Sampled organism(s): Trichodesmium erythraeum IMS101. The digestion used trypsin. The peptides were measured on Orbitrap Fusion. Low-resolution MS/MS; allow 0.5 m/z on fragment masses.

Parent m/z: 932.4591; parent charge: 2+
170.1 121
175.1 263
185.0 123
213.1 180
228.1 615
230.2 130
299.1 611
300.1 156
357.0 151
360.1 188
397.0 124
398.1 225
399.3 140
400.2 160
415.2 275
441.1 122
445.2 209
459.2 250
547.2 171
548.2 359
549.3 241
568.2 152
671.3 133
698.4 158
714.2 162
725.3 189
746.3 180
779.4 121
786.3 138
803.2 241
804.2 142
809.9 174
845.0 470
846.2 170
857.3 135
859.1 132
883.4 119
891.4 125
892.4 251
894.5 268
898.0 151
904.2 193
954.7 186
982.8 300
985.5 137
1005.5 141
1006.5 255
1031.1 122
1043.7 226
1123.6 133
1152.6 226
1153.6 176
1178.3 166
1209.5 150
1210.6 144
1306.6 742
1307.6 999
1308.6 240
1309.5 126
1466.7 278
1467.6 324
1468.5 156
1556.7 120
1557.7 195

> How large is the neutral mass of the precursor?
1862.904 Da, obtained as 2 × (m/z − 1.00728).

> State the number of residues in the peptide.
Residue count: 16.

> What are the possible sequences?
  INAVC(+57.02)PGFIQTDMIER: firm, 99%

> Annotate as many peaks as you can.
[(1306.6, "y11"), (228.1, "b2"), (299.1, "b3"), (548.2, "y4"), (1466.7, "y12"), (175.1, "y1"), (892.4, "y7"), (1152.6, "y9"), (398.1, "b4"), (746.3, "y6-H2O"), (1153.6, "y9 isotope"), (400.2, "y3-NH3"), (1209.5, "y10"), (1210.6, "y10 isotope"), (1005.5, "y8")]

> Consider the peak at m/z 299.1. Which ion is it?
Ion: b3. m/z: 299.1. Corresponds to the first 3 residues (INA), charge 1+.

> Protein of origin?
Short-chain dehydrogenase/reductase SDR (Tery_2914, Q110J2), residues 182 to 197.

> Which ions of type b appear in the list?
b2, b3 and b4.